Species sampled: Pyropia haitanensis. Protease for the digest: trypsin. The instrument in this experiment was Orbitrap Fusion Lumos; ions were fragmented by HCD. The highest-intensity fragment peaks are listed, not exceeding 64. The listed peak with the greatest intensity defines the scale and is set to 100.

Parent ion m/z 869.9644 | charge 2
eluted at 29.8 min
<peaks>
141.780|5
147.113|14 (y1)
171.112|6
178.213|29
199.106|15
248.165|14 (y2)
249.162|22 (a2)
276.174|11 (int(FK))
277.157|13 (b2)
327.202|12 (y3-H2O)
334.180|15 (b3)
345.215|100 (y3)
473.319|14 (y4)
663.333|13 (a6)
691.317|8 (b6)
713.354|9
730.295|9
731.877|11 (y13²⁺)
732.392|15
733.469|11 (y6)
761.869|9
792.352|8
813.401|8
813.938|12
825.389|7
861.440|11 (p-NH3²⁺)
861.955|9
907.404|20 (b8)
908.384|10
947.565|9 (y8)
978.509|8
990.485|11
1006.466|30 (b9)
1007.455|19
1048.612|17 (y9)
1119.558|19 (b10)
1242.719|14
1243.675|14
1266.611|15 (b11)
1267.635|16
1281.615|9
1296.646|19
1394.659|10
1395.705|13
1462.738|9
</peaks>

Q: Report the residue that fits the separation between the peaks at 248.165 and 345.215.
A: That is a gap of 97.050, so it matches proline (P) (residue mass 97.053).

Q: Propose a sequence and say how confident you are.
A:
- LYGYGHTDVLFKPTK (high, 99%)

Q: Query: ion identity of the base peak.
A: At m/z 345.215 the ion is y3, which denotes the last 3 residues (PTK), charge 1+.

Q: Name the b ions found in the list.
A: b2, b3, b6, b8, b9, b10 and b11.

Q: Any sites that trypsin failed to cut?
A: Zero.

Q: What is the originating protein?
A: Uncharacterized protein (I4F81_012801, A0ACC3CK76, Pyropia yezoensis), residues 281 to 295.